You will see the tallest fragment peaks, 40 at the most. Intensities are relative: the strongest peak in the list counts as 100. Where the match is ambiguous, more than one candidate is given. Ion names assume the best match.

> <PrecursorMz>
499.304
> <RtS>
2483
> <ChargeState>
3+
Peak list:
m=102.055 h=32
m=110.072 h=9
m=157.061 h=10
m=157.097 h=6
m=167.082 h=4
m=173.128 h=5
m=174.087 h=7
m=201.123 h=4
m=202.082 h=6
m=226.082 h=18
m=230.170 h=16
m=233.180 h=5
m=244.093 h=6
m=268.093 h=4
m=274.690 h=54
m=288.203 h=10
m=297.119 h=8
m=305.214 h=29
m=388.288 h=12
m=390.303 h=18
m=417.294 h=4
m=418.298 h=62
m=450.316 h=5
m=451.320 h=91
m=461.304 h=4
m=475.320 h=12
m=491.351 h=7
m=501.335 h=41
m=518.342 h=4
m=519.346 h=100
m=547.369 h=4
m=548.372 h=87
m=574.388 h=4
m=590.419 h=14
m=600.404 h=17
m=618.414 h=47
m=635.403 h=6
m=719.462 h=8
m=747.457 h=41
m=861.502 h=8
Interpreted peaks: 102.055 [imm. E]; 173.128 [internal TV-28]; 174.087 [internal NS-28]; 201.123 [internal TV]; 202.082 [internal NS]; 226.082 [internal EN-18]; 244.093 [internal EN]; 274.690 [y2^2+]; 305.214 [whole tag]; 390.303 [a1]; 418.298 [b1]; 451.320 [y1]; 491.351 [a2]; 501.335 [b2-18]; 519.346 [b2]; 548.372 [y2]; 590.419 [a3]; 600.404 [b3-18]; 618.414 [b3]; 635.403 [y3]; 719.462 [a4]; 747.457 [b4]; 861.502 [b5]
Likeliest peptide: [TMTpro]-LTVENSPK[TMTpro] 0.99
Theoretical neutral mass: 1494.8903 Da; Explained intensity: 85%; Backbone bonds with an ion: 7 of 7; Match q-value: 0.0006; Organism: Homo sapiens; Stretches of unproven order: none

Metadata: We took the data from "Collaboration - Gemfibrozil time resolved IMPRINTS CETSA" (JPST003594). The sample under study is from Homo sapiens. Sample details: strain: PC3; fraction: 12. Digestion was done with trypsin. These are HCD spectra acquired on Q Exactive.